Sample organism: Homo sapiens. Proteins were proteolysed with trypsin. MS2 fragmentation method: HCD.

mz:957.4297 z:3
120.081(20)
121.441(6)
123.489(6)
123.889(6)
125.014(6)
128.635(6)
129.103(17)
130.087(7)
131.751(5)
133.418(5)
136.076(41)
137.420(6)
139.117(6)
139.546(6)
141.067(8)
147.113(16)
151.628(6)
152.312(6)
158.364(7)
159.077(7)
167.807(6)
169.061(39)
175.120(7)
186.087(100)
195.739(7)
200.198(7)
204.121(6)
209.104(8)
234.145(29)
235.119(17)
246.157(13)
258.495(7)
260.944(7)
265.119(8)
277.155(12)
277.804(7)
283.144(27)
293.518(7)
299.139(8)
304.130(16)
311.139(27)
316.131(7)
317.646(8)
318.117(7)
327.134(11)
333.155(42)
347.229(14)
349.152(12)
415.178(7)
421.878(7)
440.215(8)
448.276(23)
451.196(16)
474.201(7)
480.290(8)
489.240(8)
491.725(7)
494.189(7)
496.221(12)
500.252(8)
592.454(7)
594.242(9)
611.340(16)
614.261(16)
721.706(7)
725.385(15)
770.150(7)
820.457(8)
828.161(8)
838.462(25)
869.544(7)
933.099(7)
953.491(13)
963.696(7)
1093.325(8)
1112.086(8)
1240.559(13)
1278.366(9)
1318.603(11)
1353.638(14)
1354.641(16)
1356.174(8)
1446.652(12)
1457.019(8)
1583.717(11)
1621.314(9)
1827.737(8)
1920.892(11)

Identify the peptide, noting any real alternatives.
GQFYYISDDTPHQSYDN[Deamidated]LNYTLSK
Est. probability: 98%

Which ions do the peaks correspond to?
120.08 → F immonium
129.10 → y1-H2O
130.09 → y1-NH3
136.08 → Y immonium
147.11 → y1
169.06 → b2-NH3
186.09 → b2
234.15 → y2
235.12 → internal-PH
265.12 → internal-YT
277.16 → internal-YI
283.14 → internal-FY-CO
299.14 → internal-YY-CO
311.14 → internal-FY
316.13 → b3-NH3
327.13 → internal-YY
333.16 → b3
347.23 → y3
440.22 → internal-YYI
448.28 → y4
451.20 → internal-DTPH
474.20 → internal-FYY
494.19 → internal-QSYD
496.22 → b4
611.34 → y5
725.39 → y6
820.46 → y7-H2O
838.46 → y7
953.49 → y8
1318.60 → y11
1446.65 → y12
1583.72 → y13

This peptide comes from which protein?
3 beta-hydroxysteroid dehydrogenase/Delta 5-->4-isomerase type 1 (HSD3B1, P14060), residues 251 to 274.

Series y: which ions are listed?
y1, y2, y3, y4, y5, y6, y7, y8, y11, y12 and y13.

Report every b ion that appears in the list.
b2, b3 and b4.